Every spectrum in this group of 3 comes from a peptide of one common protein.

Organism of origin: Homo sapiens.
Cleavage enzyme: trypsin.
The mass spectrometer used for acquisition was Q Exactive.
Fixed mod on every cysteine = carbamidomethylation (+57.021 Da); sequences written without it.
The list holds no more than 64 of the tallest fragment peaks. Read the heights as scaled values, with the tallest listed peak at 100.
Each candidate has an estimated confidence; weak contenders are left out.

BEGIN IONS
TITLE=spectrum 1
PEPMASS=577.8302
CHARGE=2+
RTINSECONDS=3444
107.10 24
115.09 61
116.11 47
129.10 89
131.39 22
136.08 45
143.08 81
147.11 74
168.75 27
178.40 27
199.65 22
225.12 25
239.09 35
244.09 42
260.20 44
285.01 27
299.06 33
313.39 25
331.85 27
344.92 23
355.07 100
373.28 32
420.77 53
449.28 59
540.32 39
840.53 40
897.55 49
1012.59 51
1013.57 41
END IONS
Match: AADGPQK(+114.04)LLK (0.99)
Marked peaks: 147.11 (y1), 260.20 (y2), 373.28 (y3), 840.53 (y6), 420.77 (y6++), 897.55 (y7), 449.28 (y7++), 143.08 (b2), 129.10 (y1-H2O), 115.09 (a2), 244.09 (internal-ADG)

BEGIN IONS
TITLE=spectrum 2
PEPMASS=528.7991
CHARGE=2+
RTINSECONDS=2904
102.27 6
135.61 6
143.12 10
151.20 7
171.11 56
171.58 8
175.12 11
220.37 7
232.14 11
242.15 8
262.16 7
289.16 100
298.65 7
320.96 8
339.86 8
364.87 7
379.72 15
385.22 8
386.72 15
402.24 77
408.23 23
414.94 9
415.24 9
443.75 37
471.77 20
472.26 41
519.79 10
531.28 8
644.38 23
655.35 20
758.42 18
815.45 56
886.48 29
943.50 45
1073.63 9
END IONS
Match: LGAGNK(+114.04)IGGR (0.99)
Marked peaks: 175.12 (y1), 232.14 (y2), 289.16 (y3), 402.24 (y4), 644.38 (y5), 758.42 (y6), 379.72 (y6++), 815.45 (y7), 408.23 (y7++), 886.48 (y8), 443.75 (y8++), 943.50 (y9), 472.26 (y9++), 171.11 (b2), 242.15 (b3), 655.35 (b6), 385.22 (y4-NH3), 143.12 (a2), 519.79 (p-H2O++)

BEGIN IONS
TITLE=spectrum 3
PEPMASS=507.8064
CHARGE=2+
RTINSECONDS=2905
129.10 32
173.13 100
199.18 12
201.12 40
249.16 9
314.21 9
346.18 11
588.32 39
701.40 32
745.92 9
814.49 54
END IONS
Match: SILLK(+114.04)NGR (0.99)
Marked peaks: 346.18 (y3), 588.32 (y4), 701.40 (y5), 814.49 (y6), 201.12 (b2), 314.21 (b3), 173.13 (a2)

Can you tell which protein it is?
Ribosomal RNA small subunit methyltransferase NEP1 (EMG1, Q92979).

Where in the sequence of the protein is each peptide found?
LGAGNKIGGR (32-41), SILLKNGR (71-78), AADGPQKLLK (148-157).

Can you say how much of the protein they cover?
Out of 244 residues, 28; that is 11%.